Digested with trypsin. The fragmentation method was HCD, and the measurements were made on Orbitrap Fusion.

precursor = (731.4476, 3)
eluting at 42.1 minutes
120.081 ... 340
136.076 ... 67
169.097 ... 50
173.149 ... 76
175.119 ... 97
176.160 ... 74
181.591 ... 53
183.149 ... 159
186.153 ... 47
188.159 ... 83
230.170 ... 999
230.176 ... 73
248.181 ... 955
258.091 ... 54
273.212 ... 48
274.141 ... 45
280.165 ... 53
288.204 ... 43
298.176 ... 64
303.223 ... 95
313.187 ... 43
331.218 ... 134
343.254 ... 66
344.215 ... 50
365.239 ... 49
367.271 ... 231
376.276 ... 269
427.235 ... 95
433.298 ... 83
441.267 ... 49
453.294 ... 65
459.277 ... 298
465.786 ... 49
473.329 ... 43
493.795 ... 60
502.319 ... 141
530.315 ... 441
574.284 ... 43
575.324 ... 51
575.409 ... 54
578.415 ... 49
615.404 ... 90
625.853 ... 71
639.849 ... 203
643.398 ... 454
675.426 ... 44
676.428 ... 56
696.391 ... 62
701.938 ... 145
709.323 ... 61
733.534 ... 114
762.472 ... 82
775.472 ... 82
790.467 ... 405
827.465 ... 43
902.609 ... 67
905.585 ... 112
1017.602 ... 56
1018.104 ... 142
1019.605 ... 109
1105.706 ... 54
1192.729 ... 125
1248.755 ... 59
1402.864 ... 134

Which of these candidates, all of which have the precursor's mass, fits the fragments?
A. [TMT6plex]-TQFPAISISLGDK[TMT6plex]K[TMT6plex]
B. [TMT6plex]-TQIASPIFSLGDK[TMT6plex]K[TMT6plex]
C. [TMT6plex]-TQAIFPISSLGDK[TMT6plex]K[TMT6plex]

The answer is [TMT6plex]-TQAIFPISSLGDK[TMT6plex]K[TMT6plex], option C. How many b and y ions does each candidate match? 8 for A, 10 for B and 15 for C.

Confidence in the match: secure, 99%
Identified fragments: 120.081 = imm(F); 230.170 = whole tag; 280.165 = int. PIS-H2O; 298.176 = int. PIS; 303.223 = a1; 313.187 = int. QAI; 331.218 = b1; 367.271 = y2 2+; 376.276 = y1; 441.267 = b2-H2O; 453.294 = y4 2+; 459.277 = b2; 502.319 = a3; 530.315 = b3; 615.404 = a4; 643.398 = b4; 701.938 = y9 2+; 733.534 = y2; 762.472 = a5; 775.472 = y10 2+; 790.467 = b5; 905.585 = y4; 1105.706 = y6; 1192.729 = y7; 1402.864 = y9